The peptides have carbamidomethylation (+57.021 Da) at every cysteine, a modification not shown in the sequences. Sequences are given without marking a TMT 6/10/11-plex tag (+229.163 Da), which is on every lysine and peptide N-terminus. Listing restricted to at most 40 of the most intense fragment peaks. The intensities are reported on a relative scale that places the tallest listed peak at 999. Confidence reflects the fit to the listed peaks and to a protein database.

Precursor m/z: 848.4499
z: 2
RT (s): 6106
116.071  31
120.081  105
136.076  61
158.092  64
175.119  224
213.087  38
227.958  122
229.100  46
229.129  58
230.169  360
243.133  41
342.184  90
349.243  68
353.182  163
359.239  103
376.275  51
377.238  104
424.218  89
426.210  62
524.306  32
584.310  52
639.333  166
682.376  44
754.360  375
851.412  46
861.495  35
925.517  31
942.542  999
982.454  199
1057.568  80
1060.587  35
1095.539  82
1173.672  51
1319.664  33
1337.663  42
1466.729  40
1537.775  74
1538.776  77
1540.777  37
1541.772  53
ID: FFDDPMLLELAR
Assignment confidence: 0.99
PTMs: only the fixed ones
Molecular formula: C76[13C]4H123N16[15N]O21S
Calculated monoisotopic mass: 1694.8905 Da
Precursor mass error: -3.1 ppm
Measured neutral mass: 1694.885 Da
Matched peaks:
m/z 942.542: y8
m/z 754.360: b4
m/z 230.169: cleaved tag
m/z 175.119: y1
m/z 982.454: b6
m/z 639.333: b3
m/z 120.081: imm. F
m/z 377.238: b1
m/z 359.239: y3
m/z 342.184: PML internal
m/z 1095.539: b7
m/z 1057.568: y9
m/z 349.243: a1
m/z 158.092: y1-NH3
m/z 229.129: y2-NH3
m/z 584.310: PMLLE internal
m/z 229.100: PM internal
m/z 851.412: b5
m/z 1337.663: b9
m/z 243.133: LE internal
m/z 213.087: DP internal
m/z 1319.664: y11
m/z 524.306: b2
m/z 925.517: y8-NH3

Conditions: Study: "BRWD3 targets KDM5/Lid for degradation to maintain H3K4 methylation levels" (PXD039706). Biological source: Drosophila melanogaster. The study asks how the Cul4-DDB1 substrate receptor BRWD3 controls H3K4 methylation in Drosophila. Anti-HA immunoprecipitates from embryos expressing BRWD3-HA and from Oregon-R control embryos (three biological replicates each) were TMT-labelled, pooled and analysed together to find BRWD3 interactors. Sample conditions: material: embryos; time: 18-24 h after egg laying; extract: anti-HA immunoprecipitation; mixed conditions: BRWD3-HA IP and Oregon-R control IP, 3 replicates each. Digestion enzyme: trypsin. Setup: Orbitrap Fusion, HCD.